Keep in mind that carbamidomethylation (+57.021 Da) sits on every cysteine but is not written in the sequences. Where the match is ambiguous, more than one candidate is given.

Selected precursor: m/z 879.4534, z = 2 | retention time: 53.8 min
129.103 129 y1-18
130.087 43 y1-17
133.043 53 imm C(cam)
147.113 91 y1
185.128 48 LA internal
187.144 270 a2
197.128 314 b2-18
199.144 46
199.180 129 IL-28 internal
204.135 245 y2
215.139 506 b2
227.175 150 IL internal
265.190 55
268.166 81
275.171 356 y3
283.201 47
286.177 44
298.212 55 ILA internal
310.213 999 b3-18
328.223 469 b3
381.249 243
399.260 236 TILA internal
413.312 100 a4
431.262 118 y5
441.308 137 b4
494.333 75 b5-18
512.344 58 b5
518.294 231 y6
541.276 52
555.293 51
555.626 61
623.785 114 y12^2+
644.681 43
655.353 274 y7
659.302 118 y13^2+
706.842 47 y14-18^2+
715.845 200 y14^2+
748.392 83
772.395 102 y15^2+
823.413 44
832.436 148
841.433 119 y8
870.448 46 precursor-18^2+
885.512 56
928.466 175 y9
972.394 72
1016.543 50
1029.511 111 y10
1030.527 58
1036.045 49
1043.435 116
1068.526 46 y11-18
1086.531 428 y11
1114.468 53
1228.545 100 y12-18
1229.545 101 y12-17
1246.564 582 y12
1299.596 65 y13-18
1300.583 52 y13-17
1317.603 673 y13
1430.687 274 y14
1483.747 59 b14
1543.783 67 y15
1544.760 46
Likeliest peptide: ITILACGTSWHSGVAGK, probability 0.99
PTMs: only the fixed ones
Bonds covered: 14 of 16
Measured neutral mass: 1756.892 Da

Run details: Species sampled: Myxococcus xanthus DK 1622. Conditions of this sample: strain: DK1622 derivative. The digest was prepared with trypsin. Acquired on Q Exactive.